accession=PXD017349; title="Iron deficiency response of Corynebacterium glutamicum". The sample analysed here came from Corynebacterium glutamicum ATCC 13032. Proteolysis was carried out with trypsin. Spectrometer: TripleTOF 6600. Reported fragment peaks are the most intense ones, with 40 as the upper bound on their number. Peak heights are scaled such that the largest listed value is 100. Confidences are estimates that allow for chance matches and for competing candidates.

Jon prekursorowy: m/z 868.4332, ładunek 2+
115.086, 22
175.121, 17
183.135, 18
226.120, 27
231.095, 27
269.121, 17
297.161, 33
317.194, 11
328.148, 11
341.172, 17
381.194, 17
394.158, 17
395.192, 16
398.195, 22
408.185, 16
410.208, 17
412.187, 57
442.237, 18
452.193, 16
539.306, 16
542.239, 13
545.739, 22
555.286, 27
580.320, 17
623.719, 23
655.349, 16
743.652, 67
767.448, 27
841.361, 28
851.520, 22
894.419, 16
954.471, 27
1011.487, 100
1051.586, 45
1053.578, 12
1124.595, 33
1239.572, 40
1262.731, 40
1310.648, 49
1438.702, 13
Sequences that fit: {"LSPQADIGLSSYQGSGR": "90%"}
Modified residues: none; Monoisotopic mass: 1734.8537 Da; Precursor mass error: -1.1 ppm; Bond coverage: 7 of 16; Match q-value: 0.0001; Organism: Corynebacterium glutamicum; Neutral mass: 1734.852 Da; Residues whose order the peaks leave open: L1-P3, L9-G16
Fragment annotation:
115.086, 22 ?
175.121, 17 y1
183.135, 18 ?
226.120, 27 ?
231.095, 27 ?
269.121, 17 ?
297.161, 33 ?
317.194, 11 ?
328.148, 11 ?
341.172, 17 ?
381.194, 17 ?
394.158, 17 ?
395.192, 16 ?
398.195, 22 ?
408.185, 16 ?
410.208, 17 ?
412.187, 57 y8-H2O^2+
442.237, 18 ?
452.193, 16 ?
539.306, 16 ?
542.239, 13 ?
545.739, 22 ?
555.286, 27 ?
580.320, 17 ?
623.719, 23 ?
655.349, 16 ?
743.652, 67 ?
767.448, 27 ?
841.361, 28 ?
851.520, 22 ?
894.419, 16 ?
954.471, 27 y9
1011.487, 100 y10
1051.586, 45 ?
1053.578, 12 ?
1124.595, 33 y11
1239.572, 40 y12
1262.731, 40 ?
1310.648, 49 y13
1438.702, 13 y14